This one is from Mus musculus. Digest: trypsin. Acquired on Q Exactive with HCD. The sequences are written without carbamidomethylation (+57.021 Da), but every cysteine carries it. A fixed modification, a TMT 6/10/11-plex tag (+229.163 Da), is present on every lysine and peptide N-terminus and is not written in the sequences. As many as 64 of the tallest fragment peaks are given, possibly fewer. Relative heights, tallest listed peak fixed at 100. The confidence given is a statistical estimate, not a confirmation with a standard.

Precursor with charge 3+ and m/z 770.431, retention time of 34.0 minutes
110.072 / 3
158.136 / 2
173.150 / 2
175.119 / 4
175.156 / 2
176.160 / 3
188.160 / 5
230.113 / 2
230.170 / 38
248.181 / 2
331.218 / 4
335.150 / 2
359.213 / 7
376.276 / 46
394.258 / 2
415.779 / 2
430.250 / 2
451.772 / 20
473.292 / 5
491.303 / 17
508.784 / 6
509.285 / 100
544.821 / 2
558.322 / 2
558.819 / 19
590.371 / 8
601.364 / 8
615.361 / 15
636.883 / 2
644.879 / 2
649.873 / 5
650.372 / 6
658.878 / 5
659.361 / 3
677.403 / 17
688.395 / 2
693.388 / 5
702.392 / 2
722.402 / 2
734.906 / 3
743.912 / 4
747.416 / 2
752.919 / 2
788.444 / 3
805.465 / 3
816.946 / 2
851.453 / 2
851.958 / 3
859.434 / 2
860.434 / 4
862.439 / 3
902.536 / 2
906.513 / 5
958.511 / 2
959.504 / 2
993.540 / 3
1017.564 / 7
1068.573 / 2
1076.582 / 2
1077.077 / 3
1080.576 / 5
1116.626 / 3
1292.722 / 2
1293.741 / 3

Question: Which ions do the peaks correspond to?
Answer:
376.28,y1 +K
491.30,y2 +D
590.37,y3 +V
677.40,y4 +S
805.47,y5 +Q
906.51,y6 +T
993.54,y7 +S
1080.58,y8 +S
1292.72,y10 +VI
359.21,b1 +E
430.25,b2 +A
394.26,b3++ +K
902.54,b4 +D
451.77,b4++
1017.56,b5 +D
509.29,b5++
1116.63,b6 +V
558.82,b6++
615.36,b7++ +I
658.88,b8++ +S
702.39,b9++ +S
752.92,b10++ +T
816.95,b11++ +Q
473.29,y2-H2O
788.44,y5-NH3
649.87,b8-H2O++
693.39,b9-H2O++
743.91,b10-H2O++
851.45,b12-H2O++
958.51,b14-H2O++
331.22,a1
230.11,int TQ
659.36,int AKDD
230.17,tag ion
650.37,b8-H2O++ isotope
851.96,b12-H2O++ isotope

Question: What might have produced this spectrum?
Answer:
1) EAKDDVISSTQSVDK (confidence 0.99)

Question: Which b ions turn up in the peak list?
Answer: b1, b2, b3, b4, b5, b6, b7, b8, b9, b10 and b11.

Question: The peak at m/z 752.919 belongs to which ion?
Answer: The ion observed at m/z 752.919 is b10++. It represents the first 10 residues (EAKDDVISST), charge 2+.

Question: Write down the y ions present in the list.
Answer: y1, y2, y3, y4, y5, y6, y7, y8 and y10.